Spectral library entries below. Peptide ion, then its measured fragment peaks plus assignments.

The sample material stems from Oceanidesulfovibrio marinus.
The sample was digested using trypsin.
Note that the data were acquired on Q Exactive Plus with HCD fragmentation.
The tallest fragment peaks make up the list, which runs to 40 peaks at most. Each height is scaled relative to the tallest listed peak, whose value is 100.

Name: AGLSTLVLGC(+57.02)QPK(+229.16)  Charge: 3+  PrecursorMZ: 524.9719
101.07	12 <a2+>
120.08	5
133.04	11 <C(cam) immonium>
136.08	4
171.11	4 <int(GL)>
178.06	6
185.16	4 <int(LV-CO)>
197.13	4 <int(TL-H2O)>
201.03	3
213.16	5 <int(LV)>
215.14	4 <int(TL)>
218.06	10 <int(GC(+57.02))>
230.17	14 <cleaved tag>
235.09	4
237.17	21 <y2++>
242.15	6 <b3+>
284.16	7
289.10	7 <int(C(+57.02)Q)>
292.19	6
329.24	5
331.14	6 <int(LGC(+57.02))>
346.12	4 <int(GC(+57.02)Q)>
348.17	5
372.70	4 <y4-NH3++>
376.27	27 <y1+>
412.22	3 <b5-H2O+>
459.20	3 <int(LGC(+57.02)Q)>
472.33	4
473.33	100 <y2+>
504.33	4
507.29	3
543.31	3 <b6+>
584.36	10 <y3-NH3+>
601.39	4 <y3+>
606.37	3
624.37	3 <b7-H2O+>
642.38	4 <b7+>
719.46	3
818.44	6 <y5+>
890.57	4
P(correct): 99%

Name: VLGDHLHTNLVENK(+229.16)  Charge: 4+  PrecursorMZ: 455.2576
102.06	10 <E immonium>
125.07	6
141.10	7
157.13	6
169.10	8
171.08	40
185.16	31 <a2+>
213.16	14 <b2+>
230.17	26 <cleaved tag>
238.12	49
312.21	11
326.20	8
343.25	8
376.27	26 <y1+>
388.18	8
391.75	7
396.23	9
402.75	53
414.29	5
442.27	10
444.72	14
471.31	12
472.24	8
473.29	5
480.26	6
485.25	15 <b9-H2O++>
490.32	28 <y2+>
494.25	40 <b9++>
528.33	10
536.80	10
544.36	10
550.80	10 <b10++>
554.35	27
572.36	100
601.35	11 <y3-H2O+>
602.33	8 <y3-NH3+>
619.36	29 <y3+>
740.45	14
775.35	6
809.47	29
P(correct): 99%

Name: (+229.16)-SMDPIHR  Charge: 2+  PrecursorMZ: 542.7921
110.07	17 <H immonium>
112.09	5 <R-NH3 immonium>
115.09	3
157.11	4 <y1-H2O+>
158.09	6 <y1-NH3+>
175.12	60 <y1+>
176.16	4
221.43	4
230.17	24 <cleaved tag>
248.18	11
252.15	5
295.15	7 <y2-NH3+>
312.18	3 <y2+>
317.20	5 <b1+>
344.25	4
373.25	5
376.27	5
386.27	7
448.24	4 <b2+>
478.30	5
491.28	4
498.77	6
505.29	5 <y4-NH3+>
509.80	4
510.30	33
510.71	4
511.71	4
512.33	4
522.31	100 <y4+>
528.29	5
533.79	4 <precursor-H2O++>
533.83	27
534.28	4 <precursor-NH3++>
562.26	4
563.27	98 <b3+>
698.42	9
745.41	4 <a5+>
773.41	9 <b5+>
926.46	4
927.45	8
P(correct): 95%